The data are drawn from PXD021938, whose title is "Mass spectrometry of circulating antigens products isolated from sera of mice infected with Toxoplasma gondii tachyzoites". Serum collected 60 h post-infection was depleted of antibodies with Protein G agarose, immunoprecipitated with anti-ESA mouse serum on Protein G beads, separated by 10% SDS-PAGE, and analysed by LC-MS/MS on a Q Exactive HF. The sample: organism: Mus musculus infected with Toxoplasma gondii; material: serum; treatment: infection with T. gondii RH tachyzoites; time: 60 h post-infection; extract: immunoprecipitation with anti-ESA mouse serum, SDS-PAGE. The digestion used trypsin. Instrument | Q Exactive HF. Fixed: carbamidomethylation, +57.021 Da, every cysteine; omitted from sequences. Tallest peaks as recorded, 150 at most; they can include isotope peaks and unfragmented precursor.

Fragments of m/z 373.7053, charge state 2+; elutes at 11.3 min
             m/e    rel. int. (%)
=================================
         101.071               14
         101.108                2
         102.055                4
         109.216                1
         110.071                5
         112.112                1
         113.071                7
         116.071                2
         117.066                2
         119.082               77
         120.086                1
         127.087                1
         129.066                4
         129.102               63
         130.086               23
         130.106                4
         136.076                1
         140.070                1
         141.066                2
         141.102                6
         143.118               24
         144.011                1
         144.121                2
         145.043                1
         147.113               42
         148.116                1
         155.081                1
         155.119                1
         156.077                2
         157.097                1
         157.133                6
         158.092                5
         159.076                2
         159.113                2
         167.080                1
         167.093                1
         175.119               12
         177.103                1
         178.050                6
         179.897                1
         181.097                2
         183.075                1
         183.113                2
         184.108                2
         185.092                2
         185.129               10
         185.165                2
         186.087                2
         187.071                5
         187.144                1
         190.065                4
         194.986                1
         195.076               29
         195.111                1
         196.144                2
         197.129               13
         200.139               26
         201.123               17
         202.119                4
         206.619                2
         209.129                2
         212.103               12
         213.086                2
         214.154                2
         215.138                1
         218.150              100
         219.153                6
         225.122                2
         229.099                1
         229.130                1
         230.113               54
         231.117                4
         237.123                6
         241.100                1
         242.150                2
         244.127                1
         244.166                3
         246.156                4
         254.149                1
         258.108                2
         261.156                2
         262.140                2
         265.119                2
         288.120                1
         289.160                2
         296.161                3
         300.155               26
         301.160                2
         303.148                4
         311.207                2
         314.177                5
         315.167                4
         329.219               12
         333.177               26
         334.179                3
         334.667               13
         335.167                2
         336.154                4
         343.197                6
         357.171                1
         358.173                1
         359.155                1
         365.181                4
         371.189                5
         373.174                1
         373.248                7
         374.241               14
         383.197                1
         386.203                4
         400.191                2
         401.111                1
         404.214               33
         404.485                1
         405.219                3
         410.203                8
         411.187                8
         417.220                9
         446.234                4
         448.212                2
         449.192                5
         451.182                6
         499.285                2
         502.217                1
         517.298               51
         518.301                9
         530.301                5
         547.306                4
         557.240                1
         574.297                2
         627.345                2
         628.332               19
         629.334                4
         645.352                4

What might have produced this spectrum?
{"TQIADAK": 0.99}

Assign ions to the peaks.
101.071 imm Q, 101.108 imm K, 129.102 y1-H2O+, 130.086 y1-NH3+, 130.106 y1-H2O+ M+1, 147.113 y1+, 148.116 y1+ M+1, 157.133 int. IA-CO, 159.076 int. AD-CO, 185.129 int. IA, 187.071 int. AD, 200.139 y2-H2O+, 201.123 y2-NH3+, 202.119 a2+, 212.103 b2-H2O+, 213.086 b2-NH3+, 214.154 int. QI-CO, 218.150 y2+, 219.153 y2+ M+1, 230.113 b2+, 231.117 b2+ M+1, 242.150 int. QI, 258.108 int. ADA, 300.155 int. IAD, 301.160 int. IAD M+1, 314.177 y6-H2O++, 315.167 y3-H2O+, 333.177 y3+, 334.179 y3+ M+1, 343.197 b3+, 386.203 y4-H2O+, 404.214 y4+, 405.219 y4+ M+1, 499.285 y5-H2O+, 517.298 y5+, 518.301 y5+ M+1, 627.345 y6-H2O+, 628.332 y6-NH3+, 629.334 y6-NH3+ M+1, 645.352 y6+

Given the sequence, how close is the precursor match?
theoretical_mz=373.7058; error=-1.3 ppm.

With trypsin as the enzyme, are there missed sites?
It has none.